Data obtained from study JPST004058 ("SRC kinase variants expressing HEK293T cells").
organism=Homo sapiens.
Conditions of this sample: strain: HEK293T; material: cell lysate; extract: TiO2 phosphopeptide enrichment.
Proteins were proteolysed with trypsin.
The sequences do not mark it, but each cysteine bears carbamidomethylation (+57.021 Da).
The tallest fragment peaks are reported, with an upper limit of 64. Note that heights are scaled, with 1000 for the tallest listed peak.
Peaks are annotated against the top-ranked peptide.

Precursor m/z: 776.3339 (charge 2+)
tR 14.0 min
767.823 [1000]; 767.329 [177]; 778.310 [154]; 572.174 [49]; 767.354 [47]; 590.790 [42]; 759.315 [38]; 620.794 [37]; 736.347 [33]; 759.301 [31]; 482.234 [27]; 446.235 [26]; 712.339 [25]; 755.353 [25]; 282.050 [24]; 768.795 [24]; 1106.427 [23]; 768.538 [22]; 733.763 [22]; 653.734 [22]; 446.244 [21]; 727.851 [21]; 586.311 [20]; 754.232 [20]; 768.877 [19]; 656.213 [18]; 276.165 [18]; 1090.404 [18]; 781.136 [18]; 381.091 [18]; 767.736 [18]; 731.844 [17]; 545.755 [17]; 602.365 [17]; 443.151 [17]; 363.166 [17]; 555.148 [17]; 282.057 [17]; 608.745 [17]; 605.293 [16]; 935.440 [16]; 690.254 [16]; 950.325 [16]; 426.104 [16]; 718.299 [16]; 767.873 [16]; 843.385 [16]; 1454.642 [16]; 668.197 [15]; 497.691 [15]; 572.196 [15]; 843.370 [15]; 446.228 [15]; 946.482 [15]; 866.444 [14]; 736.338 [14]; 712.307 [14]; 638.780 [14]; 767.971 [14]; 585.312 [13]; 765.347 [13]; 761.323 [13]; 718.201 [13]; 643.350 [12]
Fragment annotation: 446.235 is y4, 866.444 is y7, 590.790 is y10++, 712.307 is y11++, 572.174 is b4, 950.325 is b7, 1106.427 is b8, 585.312 is y5-NH3, 482.234 is y8-NH3++, 426.104 is b3-NH3, 555.148 is b4-NH3, 767.329 is parent-H2O++, 767.823 is parent-NH3++
Match: QY[+79.9663]AENYTRPSSR - confident, 99%
Modified residues: phosphorylation on Y2 | Mass error: +1.1 ppm | Bonds covered: 6 of 11 | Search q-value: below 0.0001 | Source protein: Leucine-rich repeat flightless-interacting protein 2 (LRRFIP2, Q9Y608) | Residues: 299-310 | Species: Homo sapiens | Order taken from the database: A3-E4, Y6-T7, P9-R12